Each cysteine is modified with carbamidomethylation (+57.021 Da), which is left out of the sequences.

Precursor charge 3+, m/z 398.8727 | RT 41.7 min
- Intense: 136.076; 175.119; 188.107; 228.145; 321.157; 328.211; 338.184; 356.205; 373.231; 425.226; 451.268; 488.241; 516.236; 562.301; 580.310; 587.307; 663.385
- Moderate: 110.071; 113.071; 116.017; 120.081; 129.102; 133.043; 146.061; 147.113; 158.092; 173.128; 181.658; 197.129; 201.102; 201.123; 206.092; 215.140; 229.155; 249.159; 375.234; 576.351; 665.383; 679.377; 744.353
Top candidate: RAQCVELYR, probability 0.99
Chemical formula: C50H83N17O15S
Calculated monoisotopic mass: 1193.5975 Da
Bonds covered: 7 of 8
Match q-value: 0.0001
Protein's organism: Mycobacterium tuberculosis
Assignments: 133.043 is immonium C(cam), 136.076 is immonium Y, 158.092 is y(1)-NH3, 175.119 is y(1), 228.145 is b(2), 321.157 is y(2)-NH3, 328.211 is a(3), 338.184 is y(2), 356.205 is b(3), 451.268 is y(3), 488.241 is a(4), 516.236 is b(4), 562.301 is y(4)-H2O, 580.310 is y(4), 679.377 is y(5), 744.353 is b(6)

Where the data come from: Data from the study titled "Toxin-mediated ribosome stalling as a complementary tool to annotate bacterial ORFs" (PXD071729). The specimen is from Mycobacterium tuberculosis H37Rv. Proteins were proteolysed with trypsin. Instrument for these spectra: Orbitrap Eclipse.